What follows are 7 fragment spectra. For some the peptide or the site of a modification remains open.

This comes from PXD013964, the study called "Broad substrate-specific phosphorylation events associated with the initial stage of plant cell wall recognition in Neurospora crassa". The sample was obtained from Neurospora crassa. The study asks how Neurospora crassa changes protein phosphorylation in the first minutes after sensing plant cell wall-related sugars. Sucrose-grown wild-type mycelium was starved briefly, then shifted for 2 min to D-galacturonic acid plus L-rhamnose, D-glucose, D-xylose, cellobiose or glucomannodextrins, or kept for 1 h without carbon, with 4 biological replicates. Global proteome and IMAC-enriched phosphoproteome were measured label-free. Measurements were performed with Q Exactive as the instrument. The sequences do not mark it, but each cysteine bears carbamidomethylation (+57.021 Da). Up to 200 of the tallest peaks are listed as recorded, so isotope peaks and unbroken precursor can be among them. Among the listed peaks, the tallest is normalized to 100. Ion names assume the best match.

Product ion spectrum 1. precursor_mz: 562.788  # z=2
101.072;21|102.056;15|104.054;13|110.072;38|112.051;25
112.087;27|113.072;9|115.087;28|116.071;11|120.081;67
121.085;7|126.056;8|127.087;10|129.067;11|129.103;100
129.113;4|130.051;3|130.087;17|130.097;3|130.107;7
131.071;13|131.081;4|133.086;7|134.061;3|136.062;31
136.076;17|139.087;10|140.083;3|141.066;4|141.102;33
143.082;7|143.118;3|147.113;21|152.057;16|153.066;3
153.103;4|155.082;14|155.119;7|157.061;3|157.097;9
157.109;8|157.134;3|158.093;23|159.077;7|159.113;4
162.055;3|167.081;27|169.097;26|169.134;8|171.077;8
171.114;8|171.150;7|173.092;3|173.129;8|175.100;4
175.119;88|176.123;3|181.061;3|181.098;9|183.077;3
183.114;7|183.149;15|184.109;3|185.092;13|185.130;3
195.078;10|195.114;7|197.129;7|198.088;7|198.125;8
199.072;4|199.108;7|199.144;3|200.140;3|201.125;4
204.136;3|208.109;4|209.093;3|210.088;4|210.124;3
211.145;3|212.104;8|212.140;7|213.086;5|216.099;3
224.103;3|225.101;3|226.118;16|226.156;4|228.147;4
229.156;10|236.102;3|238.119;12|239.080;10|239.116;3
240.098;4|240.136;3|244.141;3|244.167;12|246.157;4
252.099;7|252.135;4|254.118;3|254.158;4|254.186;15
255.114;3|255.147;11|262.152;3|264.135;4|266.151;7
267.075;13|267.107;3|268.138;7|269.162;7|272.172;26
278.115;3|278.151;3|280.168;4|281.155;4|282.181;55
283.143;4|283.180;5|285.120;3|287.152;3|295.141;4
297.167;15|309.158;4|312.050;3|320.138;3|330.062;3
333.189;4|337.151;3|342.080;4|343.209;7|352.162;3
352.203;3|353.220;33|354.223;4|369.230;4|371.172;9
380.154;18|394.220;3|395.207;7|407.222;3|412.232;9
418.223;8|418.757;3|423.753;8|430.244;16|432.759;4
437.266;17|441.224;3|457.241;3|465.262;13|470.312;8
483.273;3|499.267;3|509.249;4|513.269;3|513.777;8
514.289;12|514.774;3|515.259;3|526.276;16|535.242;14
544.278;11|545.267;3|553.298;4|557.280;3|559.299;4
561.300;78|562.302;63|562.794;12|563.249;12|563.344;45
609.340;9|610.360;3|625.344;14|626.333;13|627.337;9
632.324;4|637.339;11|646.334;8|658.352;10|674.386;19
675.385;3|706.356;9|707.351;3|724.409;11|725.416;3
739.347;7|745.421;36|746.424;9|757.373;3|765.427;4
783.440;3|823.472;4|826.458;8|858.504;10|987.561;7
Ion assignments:
m/z 175.119: y1 +R
m/z 281.155: y5(2+)
m/z 674.386: y6 +I
m/z 745.421: y7 +A
m/z 858.504: y8 +L
m/z 267.075: b2 +S(ph)V
m/z 380.154: b3 +L
m/z 157.109: y1-H2O
m/z 158.093: y1-NH3
m/z 544.278: y5-NH3
m/z 169.097: b2-H3PO4
m/z 282.181: b3-H3PO4
m/z 353.220: b4-H3PO4
m/z 239.080: a2
m/z 352.162: a3
m/z 562.794: p(2+)
m/z 112.087: immonium R-NH3
m/z 129.113: immonium R
m/z 176.123: y1 13C
m/z 283.180: b3-H3PO4 13C
m/z 354.223: b4-H3PO4 13C
m/z 675.385: y6 13C
m/z 746.424: y7 13C
Likeliest peptide: S(ph)VLAIPSTTR
Match confidence: 99%

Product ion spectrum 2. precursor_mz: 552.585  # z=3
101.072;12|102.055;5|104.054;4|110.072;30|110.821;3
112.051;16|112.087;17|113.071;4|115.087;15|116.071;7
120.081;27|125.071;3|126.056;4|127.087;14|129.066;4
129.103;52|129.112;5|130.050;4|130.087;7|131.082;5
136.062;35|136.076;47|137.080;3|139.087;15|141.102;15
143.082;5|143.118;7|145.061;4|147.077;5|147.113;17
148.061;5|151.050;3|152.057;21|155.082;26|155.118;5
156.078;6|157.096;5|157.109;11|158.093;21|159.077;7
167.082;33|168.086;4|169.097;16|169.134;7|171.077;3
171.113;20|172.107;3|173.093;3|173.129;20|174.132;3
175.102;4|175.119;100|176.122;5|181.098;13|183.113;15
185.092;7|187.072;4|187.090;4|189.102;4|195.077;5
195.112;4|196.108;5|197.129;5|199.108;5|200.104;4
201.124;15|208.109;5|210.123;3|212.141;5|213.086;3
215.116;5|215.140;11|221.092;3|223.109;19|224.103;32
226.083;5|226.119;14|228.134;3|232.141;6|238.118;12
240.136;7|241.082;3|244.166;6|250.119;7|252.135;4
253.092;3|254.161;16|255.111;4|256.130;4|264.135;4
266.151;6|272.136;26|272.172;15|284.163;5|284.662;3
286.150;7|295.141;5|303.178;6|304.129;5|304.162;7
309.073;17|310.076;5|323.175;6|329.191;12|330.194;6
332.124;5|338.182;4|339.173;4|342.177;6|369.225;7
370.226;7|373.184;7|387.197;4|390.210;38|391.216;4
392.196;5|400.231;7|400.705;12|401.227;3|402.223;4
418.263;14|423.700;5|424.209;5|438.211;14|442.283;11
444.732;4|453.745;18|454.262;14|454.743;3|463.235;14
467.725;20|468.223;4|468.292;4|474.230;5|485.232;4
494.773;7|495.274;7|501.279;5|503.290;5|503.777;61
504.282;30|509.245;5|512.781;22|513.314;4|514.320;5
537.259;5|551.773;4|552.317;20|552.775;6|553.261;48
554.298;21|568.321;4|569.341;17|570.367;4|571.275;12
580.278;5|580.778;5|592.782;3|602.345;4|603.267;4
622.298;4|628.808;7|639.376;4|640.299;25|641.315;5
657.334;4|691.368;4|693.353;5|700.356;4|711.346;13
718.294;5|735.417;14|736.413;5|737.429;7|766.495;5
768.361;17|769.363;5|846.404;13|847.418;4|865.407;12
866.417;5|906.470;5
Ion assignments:
m/z 175.119: y1 +R
m/z 232.141: y2 +G
m/z 303.178: y3 +A
m/z 390.210: y4 +S
m/z 640.299: y6 +SY
m/z 711.346: y7 +A
m/z 768.361: y8 +G
m/z 865.407: y9 +P
m/z 201.124: b2 +IS
m/z 157.109: y1-H2O
m/z 158.093: y1-NH3
m/z 215.116: y2-NH3
m/z 286.150: y3-NH3
m/z 373.184: y4-NH3
m/z 622.298: y6-H2O
m/z 424.209: y9-H2O(2+)
m/z 467.725: y10-H3PO4(2+)
m/z 580.278: y13-H3PO4(2+)
m/z 628.808: y14-H3PO4(2+)
m/z 183.113: b2-H2O
m/z 284.163: b3-H2O
m/z 693.353: b8-H3PO4
m/z 847.418: b10-H3PO4
m/z 173.129: a2
m/z 226.119: GPA internal
m/z 238.118: TPG-H2O internal
m/z 252.135: PGP internal
m/z 256.130: TPG internal
m/z 323.175: PGPA internal
m/z 112.087: immonium R-NH3
m/z 129.112: immonium R
m/z 136.076: immonium Y
m/z 137.080: immonium Y 13C
m/z 174.132: a2 13C
m/z 176.122: y1 13C
m/z 391.216: y4 13C
m/z 468.223: y10-H3PO4(2+) 13C
m/z 580.778: y13-H3PO4(2+) 13C
m/z 769.363: y8 13C
m/z 866.417: y9 13C
Likeliest peptide: ISTPGPAS(ph)PGASYSAGR
Match confidence: 98%

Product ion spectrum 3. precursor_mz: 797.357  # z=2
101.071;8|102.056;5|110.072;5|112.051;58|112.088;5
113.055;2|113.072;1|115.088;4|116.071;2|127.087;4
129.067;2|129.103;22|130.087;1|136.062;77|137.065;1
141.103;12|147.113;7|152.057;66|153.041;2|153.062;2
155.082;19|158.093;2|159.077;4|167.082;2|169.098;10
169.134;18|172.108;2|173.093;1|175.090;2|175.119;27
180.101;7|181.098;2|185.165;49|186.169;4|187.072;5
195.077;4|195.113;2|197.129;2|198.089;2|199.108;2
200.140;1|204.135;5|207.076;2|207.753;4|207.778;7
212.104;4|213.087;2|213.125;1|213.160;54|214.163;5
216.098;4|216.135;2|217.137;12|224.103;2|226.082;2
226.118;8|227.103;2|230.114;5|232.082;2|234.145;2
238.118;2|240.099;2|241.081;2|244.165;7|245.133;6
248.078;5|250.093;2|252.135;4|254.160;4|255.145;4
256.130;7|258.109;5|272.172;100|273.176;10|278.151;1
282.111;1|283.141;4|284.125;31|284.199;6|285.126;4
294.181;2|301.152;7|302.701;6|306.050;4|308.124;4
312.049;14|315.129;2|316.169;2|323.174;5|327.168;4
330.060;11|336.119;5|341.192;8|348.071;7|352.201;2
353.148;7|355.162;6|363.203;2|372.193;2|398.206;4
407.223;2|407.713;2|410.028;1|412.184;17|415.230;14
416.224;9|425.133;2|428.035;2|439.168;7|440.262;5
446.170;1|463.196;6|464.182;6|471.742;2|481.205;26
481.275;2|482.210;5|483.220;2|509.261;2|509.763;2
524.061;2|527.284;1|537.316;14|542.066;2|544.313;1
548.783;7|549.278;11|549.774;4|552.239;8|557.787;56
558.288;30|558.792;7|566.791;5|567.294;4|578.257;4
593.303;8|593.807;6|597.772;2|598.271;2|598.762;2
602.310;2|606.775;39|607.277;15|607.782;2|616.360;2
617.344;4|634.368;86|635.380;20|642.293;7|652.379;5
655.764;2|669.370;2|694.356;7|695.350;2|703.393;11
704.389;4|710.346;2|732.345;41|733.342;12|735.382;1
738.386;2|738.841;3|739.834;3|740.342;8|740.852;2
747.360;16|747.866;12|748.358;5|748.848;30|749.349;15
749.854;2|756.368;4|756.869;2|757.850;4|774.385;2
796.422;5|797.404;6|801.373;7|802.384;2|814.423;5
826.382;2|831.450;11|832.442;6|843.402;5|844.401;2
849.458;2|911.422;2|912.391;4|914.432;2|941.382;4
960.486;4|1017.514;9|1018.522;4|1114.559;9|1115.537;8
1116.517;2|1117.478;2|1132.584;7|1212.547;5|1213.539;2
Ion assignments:
m/z 175.119: y1 +R
m/z 272.172: y2 +P
m/z 439.168: y3 +S(ph)
m/z 732.345: y6 +PPV
m/z 655.764: y11(2+)
m/z 213.160: b2 +LV
m/z 284.199: b3 +A
m/z 158.093: y1-NH3
m/z 254.160: y2-H2O
m/z 255.145: y2-NH3
m/z 341.192: y3-H3PO4
m/z 440.262: y4-H3PO4
m/z 537.316: y5-H3PO4
m/z 634.368: y6-H3PO4
m/z 801.373: y7-H3PO4
m/z 1212.547: y11-H3PO4
m/z 606.775: y11-H3PO4(2+)
m/z 642.293: y12-H3PO4(2+)
m/z 185.165: a2
m/z 226.118: APG internal
m/z 284.125: PGE internal
m/z 294.181: PPV internal
m/z 315.129: GEQ internal
m/z 355.162: APGE internal
m/z 412.184: PGEQ internal
m/z 101.071: immonium Q
m/z 102.056: immonium E
m/z 112.088: immonium R-NH3
m/z 186.169: a2 13C
m/z 214.163: b2 13C
m/z 273.176: y2 13C
m/z 285.126: PGE internal 13C
m/z 607.277: y11-H3PO4(2+) 13C
m/z 607.782: y11-H3PO4(2+) 13C2
m/z 635.380: y6-H3PO4 13C
m/z 733.342: y6 13C
m/z 802.384: y7-H3PO4 13C
m/z 1213.539: y11-H3PO4 13C
Likeliest peptide: LVAPGEQS(ph)PPVS(ph)PR
Match confidence: 99%

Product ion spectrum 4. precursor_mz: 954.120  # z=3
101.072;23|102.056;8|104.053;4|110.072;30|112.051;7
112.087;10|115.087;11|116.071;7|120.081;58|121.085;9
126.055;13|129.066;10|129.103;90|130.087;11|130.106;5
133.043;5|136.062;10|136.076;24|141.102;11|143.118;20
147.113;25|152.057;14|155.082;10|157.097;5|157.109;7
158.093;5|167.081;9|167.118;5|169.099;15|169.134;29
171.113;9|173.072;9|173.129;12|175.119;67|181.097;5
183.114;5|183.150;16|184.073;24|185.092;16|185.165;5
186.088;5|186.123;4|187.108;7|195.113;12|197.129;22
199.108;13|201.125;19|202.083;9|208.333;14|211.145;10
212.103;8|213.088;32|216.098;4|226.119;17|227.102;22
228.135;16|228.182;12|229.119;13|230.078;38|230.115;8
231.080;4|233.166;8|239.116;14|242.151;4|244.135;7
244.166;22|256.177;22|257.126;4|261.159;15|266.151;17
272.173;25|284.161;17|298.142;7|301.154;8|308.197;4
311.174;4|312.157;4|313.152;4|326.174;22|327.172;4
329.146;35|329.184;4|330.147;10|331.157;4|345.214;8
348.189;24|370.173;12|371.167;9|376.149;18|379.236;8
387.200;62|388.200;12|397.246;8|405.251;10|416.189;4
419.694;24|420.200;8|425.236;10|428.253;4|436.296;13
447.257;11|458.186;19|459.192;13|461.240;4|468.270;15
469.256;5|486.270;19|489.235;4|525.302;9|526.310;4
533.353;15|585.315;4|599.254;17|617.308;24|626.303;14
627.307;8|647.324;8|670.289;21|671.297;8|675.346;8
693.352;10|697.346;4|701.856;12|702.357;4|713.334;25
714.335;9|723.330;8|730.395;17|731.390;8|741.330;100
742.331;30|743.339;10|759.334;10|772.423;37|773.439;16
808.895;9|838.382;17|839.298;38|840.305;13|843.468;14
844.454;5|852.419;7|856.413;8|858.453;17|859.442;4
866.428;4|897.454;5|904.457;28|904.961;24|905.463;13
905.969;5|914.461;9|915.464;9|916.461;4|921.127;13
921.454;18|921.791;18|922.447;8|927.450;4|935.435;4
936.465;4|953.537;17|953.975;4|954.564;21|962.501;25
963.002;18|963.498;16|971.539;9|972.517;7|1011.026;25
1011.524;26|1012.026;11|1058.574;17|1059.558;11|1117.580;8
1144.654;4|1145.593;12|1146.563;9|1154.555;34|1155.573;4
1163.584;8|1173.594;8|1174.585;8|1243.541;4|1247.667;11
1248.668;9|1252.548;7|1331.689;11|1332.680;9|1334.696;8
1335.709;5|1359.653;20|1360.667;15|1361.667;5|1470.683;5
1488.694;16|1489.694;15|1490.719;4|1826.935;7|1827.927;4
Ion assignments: none made
Likeliest peptide: unidentified

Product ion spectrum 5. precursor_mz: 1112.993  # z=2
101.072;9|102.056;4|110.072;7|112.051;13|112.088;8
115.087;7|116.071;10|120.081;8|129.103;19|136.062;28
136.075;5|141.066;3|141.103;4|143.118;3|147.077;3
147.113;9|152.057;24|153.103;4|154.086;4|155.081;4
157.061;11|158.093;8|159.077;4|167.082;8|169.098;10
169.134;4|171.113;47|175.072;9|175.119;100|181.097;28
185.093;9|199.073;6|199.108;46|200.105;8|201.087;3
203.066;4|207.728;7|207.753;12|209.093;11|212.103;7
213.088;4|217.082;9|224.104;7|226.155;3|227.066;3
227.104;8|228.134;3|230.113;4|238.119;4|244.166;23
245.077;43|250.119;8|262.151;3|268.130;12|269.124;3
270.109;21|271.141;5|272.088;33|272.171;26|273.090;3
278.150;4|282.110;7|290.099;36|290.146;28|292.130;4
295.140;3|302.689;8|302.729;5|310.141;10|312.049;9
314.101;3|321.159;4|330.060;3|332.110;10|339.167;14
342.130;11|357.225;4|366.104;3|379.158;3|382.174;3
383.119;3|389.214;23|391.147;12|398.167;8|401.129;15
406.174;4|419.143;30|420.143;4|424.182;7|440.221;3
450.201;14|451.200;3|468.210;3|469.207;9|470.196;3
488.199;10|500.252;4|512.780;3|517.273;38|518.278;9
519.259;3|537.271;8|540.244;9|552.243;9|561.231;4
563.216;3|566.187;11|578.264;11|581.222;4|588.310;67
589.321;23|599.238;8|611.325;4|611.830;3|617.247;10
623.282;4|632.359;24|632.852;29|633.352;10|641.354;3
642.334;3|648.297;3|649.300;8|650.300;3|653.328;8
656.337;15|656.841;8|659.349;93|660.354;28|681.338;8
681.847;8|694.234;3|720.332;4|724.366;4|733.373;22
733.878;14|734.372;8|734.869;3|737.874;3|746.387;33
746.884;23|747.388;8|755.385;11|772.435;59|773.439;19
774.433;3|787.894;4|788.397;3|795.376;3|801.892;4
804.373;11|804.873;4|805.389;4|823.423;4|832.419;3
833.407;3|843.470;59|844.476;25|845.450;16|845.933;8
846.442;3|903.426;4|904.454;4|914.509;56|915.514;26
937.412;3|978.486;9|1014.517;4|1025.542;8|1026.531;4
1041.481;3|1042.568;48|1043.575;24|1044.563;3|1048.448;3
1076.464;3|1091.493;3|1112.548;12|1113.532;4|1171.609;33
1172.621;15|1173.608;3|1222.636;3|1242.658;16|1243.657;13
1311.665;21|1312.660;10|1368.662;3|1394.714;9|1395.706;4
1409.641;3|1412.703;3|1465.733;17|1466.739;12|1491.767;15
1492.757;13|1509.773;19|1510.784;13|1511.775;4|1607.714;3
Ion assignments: none made
Likeliest peptide: no peptide assigned

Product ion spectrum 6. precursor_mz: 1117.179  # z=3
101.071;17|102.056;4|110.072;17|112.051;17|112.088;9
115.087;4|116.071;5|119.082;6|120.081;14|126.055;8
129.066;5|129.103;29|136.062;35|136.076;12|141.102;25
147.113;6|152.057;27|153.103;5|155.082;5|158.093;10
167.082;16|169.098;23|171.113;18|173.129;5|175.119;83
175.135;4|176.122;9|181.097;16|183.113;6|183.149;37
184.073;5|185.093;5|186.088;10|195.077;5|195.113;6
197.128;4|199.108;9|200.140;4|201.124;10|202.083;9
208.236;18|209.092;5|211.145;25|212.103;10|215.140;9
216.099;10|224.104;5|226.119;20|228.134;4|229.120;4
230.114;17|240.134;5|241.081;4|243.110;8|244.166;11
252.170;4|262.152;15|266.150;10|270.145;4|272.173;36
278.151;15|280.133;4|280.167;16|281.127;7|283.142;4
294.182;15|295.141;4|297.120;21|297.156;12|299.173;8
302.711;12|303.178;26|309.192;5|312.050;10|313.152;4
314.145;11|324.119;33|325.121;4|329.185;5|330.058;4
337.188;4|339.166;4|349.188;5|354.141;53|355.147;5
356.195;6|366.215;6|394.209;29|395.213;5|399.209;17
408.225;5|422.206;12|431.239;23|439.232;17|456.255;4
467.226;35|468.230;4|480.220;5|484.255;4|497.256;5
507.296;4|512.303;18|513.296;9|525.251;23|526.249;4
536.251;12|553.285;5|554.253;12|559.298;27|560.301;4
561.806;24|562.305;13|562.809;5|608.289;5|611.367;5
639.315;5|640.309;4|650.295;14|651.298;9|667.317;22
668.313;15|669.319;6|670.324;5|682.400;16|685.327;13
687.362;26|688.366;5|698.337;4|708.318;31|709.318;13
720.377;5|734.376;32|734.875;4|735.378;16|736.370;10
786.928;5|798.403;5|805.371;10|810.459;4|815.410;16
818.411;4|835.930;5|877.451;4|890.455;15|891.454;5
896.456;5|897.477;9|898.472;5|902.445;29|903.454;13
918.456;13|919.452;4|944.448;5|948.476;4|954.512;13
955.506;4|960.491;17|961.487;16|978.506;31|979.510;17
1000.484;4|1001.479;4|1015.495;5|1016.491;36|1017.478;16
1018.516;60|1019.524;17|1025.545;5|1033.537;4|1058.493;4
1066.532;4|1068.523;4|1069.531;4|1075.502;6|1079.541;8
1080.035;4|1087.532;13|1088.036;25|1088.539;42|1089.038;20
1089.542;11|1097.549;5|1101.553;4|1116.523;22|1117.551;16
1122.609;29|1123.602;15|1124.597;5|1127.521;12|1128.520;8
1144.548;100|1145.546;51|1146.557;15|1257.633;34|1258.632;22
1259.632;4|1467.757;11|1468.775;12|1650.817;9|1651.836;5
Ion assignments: none made
Likeliest peptide: not identified

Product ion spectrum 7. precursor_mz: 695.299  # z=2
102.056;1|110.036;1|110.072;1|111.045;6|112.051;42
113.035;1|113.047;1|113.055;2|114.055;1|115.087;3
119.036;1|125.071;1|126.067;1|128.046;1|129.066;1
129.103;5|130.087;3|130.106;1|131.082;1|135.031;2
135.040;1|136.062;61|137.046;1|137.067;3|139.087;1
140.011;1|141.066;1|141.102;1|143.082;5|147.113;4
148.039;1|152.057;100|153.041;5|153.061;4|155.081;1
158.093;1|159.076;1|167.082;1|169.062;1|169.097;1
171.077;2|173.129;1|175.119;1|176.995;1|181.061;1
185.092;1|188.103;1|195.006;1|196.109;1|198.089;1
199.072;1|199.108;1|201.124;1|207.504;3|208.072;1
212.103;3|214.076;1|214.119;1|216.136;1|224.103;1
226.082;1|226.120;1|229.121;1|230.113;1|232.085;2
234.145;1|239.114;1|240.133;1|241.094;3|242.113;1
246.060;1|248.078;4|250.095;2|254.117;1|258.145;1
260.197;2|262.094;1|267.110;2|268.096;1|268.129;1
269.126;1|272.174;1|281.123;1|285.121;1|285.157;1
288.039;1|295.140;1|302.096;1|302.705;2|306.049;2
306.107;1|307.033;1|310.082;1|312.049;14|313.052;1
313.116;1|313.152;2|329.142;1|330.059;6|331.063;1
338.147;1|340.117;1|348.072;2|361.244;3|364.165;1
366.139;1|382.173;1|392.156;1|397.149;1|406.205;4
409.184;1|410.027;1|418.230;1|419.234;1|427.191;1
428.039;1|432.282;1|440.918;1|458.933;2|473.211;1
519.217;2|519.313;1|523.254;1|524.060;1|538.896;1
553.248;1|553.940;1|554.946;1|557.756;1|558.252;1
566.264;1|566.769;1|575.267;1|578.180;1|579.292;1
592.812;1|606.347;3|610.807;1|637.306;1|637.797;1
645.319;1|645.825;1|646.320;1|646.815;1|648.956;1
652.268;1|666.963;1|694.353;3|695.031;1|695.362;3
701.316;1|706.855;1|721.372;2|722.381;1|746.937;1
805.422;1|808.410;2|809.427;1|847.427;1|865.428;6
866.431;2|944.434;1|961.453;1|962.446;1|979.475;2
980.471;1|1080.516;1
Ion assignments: none made
Likeliest peptide: no peptide assigned